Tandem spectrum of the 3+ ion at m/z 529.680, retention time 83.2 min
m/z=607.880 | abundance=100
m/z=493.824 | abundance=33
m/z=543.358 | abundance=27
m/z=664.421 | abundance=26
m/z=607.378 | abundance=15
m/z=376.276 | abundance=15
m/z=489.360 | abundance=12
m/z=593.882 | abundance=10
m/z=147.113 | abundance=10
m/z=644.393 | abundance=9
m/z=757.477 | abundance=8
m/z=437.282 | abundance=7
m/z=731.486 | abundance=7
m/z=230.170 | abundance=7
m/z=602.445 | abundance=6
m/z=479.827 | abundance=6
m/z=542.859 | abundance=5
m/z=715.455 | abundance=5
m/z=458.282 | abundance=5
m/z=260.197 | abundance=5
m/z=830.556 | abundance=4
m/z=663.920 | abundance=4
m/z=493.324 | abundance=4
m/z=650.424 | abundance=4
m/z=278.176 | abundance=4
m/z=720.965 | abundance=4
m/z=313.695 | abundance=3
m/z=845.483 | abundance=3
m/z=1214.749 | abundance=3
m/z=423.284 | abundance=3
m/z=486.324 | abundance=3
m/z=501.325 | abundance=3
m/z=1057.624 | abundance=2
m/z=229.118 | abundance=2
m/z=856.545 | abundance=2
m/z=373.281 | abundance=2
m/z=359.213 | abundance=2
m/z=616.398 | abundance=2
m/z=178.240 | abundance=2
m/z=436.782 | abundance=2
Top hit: K(tmt)QSALVELLK(tmt)
Match confidence: more likely than not, 80%
Other candidates: (tmt)-KQSALVELLK(tmt) (less likely, 20%)
Protein: Albumin (ALB, P49064)
Location: 549-558
Taxon: Felis catus
Measured neutral mass: 1586.018 Da
Fragment matches (top candidate): 376.28: y1; 489.36: y2; 602.45: y3; 731.49: y4; 830.56: y5; 486.32: b2; 644.39: b4; 757.48: b5; 856.55: b6; 278.18: b3-H2O 2+; 313.70: b4-H2O 2+; 616.40: a4; 230.17: cleaved tag

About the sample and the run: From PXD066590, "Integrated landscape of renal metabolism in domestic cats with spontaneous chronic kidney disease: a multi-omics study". Sample from Felis catus. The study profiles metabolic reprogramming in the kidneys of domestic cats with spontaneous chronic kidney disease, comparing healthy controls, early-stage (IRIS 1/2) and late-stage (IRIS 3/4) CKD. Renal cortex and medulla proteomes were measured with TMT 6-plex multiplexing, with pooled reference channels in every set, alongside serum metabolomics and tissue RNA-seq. Conditions of this sample: material: kidney medulla. Proteolysis was carried out with trypsin. The experiment used Orbitrap Fusion Lumos as its mass spectrometer.